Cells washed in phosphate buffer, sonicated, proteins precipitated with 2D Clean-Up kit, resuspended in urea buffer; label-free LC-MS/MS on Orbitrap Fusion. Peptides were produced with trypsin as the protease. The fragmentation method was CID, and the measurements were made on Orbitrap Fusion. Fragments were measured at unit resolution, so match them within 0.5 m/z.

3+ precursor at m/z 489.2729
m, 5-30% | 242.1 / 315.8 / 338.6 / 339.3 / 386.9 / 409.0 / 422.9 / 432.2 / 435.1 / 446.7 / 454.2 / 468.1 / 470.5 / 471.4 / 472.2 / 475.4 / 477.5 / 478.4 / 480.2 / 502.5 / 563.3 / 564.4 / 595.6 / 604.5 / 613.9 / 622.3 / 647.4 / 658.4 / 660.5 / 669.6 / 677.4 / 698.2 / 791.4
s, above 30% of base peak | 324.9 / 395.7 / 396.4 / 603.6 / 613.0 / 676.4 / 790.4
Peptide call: AGLPHTVPAM[Oxidation]TLNK
Reliability: 99%
Also possible: none found
Modifications: oxidation on M10
Formula: C64H108N18O19S
Calculated mass: 1464.7759 Da
Error: +14.3 ppm
Explained intensity: 62%
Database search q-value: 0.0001
Labelled peaks: 242.1 -> b3 | 338.6 -> b7^2 | 339.3 -> b4 | 395.7 -> y7^2 | 422.9 -> b9^2 | 475.4 -> y4 | 603.6 -> b12^2 | 613.0 -> y11^2 | 622.3 -> y5 | 658.4 -> b7-H2O | 660.5 -> b13^2 or y12-H2O^2 | 669.6 -> y12^2 | 676.4 -> b7 | 677.4 -> b7 isotope | 698.2 -> y13^2 | 790.4 -> y7 | 791.4 -> y7 isotope